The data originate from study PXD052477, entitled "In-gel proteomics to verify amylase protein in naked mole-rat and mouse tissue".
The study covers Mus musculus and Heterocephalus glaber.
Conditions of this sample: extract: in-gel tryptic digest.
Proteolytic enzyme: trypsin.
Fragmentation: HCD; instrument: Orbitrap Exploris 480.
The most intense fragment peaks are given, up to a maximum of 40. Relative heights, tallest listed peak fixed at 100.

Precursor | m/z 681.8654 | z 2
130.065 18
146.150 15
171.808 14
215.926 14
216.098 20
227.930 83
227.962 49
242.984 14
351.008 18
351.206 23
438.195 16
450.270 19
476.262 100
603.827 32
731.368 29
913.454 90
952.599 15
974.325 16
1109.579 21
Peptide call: VGPPVPPQDPGFR (90%)
Modified residues: none | Bonds covered: 5 of 12 | Observed mass: 1361.716 Da
Peaks accounted for: 351.21 b4, 450.27 b5, 476.26 y4, 603.83 y11^2+, 913.45 y8, 1109.58 y10